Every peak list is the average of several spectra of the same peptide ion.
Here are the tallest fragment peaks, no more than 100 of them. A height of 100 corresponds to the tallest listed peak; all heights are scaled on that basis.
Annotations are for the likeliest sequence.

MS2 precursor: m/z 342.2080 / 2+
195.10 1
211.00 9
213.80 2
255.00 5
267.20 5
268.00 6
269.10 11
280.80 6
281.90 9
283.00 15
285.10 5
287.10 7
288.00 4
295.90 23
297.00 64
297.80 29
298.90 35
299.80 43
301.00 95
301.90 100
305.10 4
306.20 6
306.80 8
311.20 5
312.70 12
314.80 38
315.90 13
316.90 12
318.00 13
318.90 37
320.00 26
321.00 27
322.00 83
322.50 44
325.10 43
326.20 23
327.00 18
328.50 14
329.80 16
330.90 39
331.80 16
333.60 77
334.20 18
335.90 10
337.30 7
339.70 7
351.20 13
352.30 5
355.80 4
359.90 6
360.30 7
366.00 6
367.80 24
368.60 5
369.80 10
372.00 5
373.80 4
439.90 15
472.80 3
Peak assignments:
y3 +APK: 314.80
b2 +LP: 211.00
b5 +SAA: 439.90
y3-18: 297.00
Top candidate: LPSAAPK 0.80

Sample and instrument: Sample source (organism): Gallus gallus. MS2 fragmentation method: CID. Fragment masses are of low resolution, good to about 0.5 m/z.